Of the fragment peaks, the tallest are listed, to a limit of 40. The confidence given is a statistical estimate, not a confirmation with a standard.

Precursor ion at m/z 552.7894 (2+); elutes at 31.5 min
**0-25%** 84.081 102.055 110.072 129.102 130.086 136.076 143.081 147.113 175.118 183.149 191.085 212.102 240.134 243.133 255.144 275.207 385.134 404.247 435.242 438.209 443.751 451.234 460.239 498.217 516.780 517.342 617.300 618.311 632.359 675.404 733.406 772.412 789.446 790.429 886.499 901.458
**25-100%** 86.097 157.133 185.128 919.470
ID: SMPNTAISVGK (99%)
Molecular formula: C46H81N13O16S
Precursor mass error: -0.2 ppm
Matched intensity: 31%
Stretches of unproven order: S1-M2, T5-G10
Assignments: 86.10 [immonium L/I], 129.10 [y1-H2O], 84.08 [immonium K-NH3], 147.11 [y1], 443.75 [y9 2+], 191.09 [a2], 886.50 [y9], 435.24 [y9-NH3 2+], 675.40 [y7], 130.09 [y1-NH3], 772.41 [y8-NH3], 789.45 [y8]

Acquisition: The sample is from Maribacter sp. MAR_2009_72. Recorded for this sample: strain: MAR_2009_72 (DSM 29384); material: cells; medium: HaHa_100V with 0.3 g/L casamino acids; treatment: galactose; dose: 2 g/L; time: harvest at OD600 0.25. Enzyme: trypsin. Instrument: Q Exactive HF, HCD.